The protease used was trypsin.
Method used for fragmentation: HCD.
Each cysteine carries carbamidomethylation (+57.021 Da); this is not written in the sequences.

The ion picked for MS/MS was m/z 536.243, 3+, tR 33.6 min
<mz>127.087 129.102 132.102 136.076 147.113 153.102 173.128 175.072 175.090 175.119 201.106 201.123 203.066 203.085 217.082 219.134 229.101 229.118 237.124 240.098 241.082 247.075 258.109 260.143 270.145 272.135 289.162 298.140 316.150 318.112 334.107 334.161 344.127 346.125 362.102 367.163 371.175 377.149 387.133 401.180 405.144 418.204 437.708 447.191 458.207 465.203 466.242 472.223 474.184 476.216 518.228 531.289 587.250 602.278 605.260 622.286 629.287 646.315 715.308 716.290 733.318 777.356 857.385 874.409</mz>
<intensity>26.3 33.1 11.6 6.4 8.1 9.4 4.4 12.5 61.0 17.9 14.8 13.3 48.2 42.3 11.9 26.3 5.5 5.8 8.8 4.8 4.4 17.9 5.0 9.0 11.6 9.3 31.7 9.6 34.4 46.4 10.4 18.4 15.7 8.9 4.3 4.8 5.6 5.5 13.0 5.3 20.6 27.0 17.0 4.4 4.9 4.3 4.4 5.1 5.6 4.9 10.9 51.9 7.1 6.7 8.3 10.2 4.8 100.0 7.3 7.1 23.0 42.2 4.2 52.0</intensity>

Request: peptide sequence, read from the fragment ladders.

A neutral mass of 1605.707 Da follows from the precursor at m/z 536.243 with charge 3+.

y-ion ladder, read starting at the C-terminus, from H2O plus a proton (19.018):
y1 175.119: +156.101 = R
y2 289.162: +114.043 = N
y3 418.204: +129.042 = E
y4 531.289: +113.085 = L/I
y5 646.315: +115.026 = D
y6 777.356: +131.041 = M
y7 874.409: +97.053 = P
MH+ exceeds the last y ion by 732.31, corresponding to a gap, not read here

b ladder from the N-terminus, baseline proton = 1.007:
b2 260.143: +259.136 = a gap that could be K + M
b4 476.216: +216.073 = a gap that could be D + T, or E + S
b5 605.260: +129.044 = E
b6 733.318: +128.058 = Q

Together the steps give {259.136}{216.073}EQPMDLENR, with each open stretch written as its mass. Read L as L or I.

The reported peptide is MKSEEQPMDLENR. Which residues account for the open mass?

259.136 Da is MK, whose residues add up to 259.135.
216.073 Da is SE, whose residues add up to 216.075.
Its calculated mass is 1605.713 Da, and the precursor gives 1605.707.

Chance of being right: 98%
Assignments:
  646.315 y5
  874.409 y7
  531.289 y4
  777.356 y6
  289.162 y2
  418.204 y3
  733.318 b6
  247.075 int(MD)
  175.119 y1
  437.708 y7^2
  344.127 int(PMD)
  201.106 int(PM-28)
  201.123 int(DL-28)
  217.082 int(SE)
  272.135 y2-17
  260.143 b2
  346.125 int(SEE)
  605.260 b5
  715.308 b6-18
  716.290 b6-17
  587.250 b5-18
  229.118 int(DL)
  474.184 int(SEEQ)
  229.101 int(PM)
  401.180 y3-17
  258.109 int(EQ)
  458.207 b4-18
  476.216 b4
  367.163 b6^2
  240.098 int(EQ-18)
  629.287 y5-17
  857.385 y7-17